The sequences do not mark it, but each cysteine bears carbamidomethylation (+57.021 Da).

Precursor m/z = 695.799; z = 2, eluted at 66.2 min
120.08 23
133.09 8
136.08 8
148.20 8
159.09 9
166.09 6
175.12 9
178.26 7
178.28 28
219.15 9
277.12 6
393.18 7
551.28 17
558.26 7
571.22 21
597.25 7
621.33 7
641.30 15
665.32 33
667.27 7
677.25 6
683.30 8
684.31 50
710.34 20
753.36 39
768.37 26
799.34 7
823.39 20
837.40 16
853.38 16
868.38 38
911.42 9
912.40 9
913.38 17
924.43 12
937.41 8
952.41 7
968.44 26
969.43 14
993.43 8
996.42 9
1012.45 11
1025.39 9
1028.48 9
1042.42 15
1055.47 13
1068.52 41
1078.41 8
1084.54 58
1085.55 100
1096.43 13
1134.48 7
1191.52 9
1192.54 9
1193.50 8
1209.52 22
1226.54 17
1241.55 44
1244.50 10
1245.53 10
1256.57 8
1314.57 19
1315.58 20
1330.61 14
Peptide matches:
* ETYCIDNEALY, 0.90
Modified residues: only the fixed ones
Calculated monoisotopic mass: 1389.5758 Da
Share of listed intensity explained: 21%
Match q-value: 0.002
Residues whose order the peaks leave open: T2-C4
Ion assignments:
136.08 → imm. Y
571.22 → c4
683.30 → c5-H
684.31 → c5
799.34 → c6
837.40 → y7
913.38 → c7
1025.39 → b8
1042.42 → c8
1078.41 → b9-H2O
1096.43 → b9
1191.52 → b10-H2O
1209.52 → b10
1226.54 → c10
1245.53 → z10

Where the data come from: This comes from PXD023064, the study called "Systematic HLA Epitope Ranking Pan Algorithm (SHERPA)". Organism(s): Homo sapiens. Undigested sample; no protease applied. The measurements used Orbitrap Fusion Lumos as the mass spectrometer and EThcD for fragmentation.